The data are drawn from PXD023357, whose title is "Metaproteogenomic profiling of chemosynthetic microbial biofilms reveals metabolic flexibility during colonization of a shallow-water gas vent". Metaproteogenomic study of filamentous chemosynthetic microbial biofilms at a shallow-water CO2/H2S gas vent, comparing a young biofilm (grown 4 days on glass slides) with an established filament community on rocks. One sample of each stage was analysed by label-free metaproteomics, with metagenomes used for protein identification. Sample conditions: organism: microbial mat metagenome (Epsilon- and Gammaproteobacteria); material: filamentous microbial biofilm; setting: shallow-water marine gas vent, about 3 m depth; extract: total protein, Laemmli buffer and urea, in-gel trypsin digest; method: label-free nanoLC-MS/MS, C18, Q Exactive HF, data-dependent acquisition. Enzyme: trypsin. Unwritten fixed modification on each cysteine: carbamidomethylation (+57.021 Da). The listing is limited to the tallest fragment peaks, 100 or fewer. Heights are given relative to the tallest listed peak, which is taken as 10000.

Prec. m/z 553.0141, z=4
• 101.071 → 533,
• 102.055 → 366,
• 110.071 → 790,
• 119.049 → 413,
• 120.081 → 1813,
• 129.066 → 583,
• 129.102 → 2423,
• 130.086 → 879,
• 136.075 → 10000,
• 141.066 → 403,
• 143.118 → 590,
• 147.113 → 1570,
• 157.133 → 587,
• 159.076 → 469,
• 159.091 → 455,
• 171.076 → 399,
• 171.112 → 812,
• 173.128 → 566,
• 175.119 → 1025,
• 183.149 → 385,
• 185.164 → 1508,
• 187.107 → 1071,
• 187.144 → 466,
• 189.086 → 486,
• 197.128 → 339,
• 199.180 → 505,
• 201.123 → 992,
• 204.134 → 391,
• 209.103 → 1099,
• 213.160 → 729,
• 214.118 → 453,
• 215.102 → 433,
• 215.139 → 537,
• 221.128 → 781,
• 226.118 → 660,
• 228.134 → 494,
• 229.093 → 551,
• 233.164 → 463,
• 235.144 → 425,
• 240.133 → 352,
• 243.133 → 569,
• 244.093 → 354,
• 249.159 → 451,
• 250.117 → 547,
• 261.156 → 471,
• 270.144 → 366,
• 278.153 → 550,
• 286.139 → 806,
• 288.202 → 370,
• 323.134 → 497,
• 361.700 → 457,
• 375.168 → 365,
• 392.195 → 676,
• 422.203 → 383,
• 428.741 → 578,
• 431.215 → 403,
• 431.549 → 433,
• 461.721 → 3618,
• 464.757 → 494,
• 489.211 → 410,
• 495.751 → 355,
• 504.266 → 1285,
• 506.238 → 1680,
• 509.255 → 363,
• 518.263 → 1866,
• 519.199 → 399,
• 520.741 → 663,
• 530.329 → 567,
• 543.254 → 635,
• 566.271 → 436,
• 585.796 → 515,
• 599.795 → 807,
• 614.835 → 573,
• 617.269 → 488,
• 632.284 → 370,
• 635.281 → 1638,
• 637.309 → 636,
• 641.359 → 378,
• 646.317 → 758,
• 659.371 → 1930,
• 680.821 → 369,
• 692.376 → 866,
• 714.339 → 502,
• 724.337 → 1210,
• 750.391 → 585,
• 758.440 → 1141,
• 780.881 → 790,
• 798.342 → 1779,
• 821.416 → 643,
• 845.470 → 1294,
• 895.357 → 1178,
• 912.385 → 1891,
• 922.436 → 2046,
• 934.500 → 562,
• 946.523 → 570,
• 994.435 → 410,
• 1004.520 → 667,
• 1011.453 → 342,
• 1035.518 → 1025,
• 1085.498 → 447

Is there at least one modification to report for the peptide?
Modifications to report: none.

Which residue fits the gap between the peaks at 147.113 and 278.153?
Delta = 131.040; match: methionine (M) (residue mass 131.040).

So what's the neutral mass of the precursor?
The calculation (m/z − 1.00728) × 4 returns 2208.027 Da.

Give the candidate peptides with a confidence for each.
* AHKGDQIGDIYVNYENNMK	almost certain, 99%

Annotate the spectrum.
imm. Q	101.071
imm. E	102.055
imm. H	110.071
y1-H2O	129.102
y1-NH3	130.086
imm. Y	136.075
IG-CO internal	143.118
y1	147.113
IG internal	171.112
b2	209.103
VN internal	214.118
NN internal	229.093
DQ internal	244.093
y2	278.153
IGD internal	286.139
y3-NH3	375.168
y3	392.195
b9^2	461.721
y4-NH3	489.211
y4	506.238
b10^2	518.263
b11^2	599.795
y5-H2O	617.269
y5	635.281
b6	637.309
b7	750.391
y6	798.342
y7-NH3	895.357
y7	912.385
b9	922.436
y8-NH3	994.435
y8	1011.453
b10	1035.518

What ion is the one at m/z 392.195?
The m/z 392.195 peak is y3, meaning the last 3 residues (NMK), charge 1+.

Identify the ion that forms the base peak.
That peak, m/z 136.075, is imm. Y: the immonium ion of tyrosine.

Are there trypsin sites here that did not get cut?
The peptide has 1, after K3.

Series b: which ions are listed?
b2, b6, b7, b9, b10 and b11.